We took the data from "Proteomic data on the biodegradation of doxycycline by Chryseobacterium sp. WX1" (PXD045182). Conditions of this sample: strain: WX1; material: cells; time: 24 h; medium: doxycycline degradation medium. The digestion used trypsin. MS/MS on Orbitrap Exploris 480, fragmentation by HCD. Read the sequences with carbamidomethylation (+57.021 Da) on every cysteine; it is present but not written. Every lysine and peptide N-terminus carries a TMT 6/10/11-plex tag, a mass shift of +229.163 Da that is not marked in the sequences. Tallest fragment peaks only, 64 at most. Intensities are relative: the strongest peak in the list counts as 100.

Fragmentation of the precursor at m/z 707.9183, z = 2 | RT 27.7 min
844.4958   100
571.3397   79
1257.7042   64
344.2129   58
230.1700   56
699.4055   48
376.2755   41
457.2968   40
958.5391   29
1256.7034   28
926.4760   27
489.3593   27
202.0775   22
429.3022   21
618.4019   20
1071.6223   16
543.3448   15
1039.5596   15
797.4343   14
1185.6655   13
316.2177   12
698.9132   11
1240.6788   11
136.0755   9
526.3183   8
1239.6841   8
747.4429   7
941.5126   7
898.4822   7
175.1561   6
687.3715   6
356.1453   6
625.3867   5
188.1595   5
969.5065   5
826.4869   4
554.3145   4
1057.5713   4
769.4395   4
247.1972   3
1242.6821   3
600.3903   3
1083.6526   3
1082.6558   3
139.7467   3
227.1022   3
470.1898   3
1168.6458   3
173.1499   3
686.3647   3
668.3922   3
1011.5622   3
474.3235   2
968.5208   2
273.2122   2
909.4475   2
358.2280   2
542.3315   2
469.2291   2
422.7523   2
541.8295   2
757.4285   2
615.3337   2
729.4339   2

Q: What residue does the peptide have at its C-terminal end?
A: K, that is, lysine.

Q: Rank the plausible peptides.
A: NLNPEEIK - 0.99

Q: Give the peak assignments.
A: 376.2755 = y1 | 489.3593 = y2 | 618.4019 = y3 | 747.4429 = y4 | 844.4958 = y5 | 422.7523 = y5(2+) | 958.5391 = y6 | 1071.6223 = y7 | 344.2129 = b1 | 457.2968 = b2 | 571.3397 = b3 | 668.3922 = b4 | 797.4343 = b5 | 926.4760 = b6 | 1039.5596 = b7 | 600.3903 = y3-18 | 729.4339 = y4-18 | 826.4869 = y5-18 | 941.5126 = y6-17 | 554.3145 = b3-17 | 909.4475 = b6-17 | 316.2177 = a1 | 429.3022 = a2 | 543.3448 = a3 | 769.4395 = a5 | 898.4822 = a6 | 1011.5622 = a7 | 698.9132 = parent-18(2+) | 699.4055 = parent-17(2+) | 227.1022 = internal PE | 356.1453 = internal PEE | 469.2291 = internal PEEI | 470.1898 = internal NPEE | 230.1700 = cleaved tag

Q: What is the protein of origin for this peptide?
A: Phosphate ABC transporter substrate-binding protein (EU348_01940, A0A411DHZ2, Chryseobacterium indologenes), residues 89 to 96.

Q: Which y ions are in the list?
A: y1, y2, y3, y4, y5, y6 and y7.

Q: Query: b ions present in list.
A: b1, b2, b3, b4, b5, b6 and b7.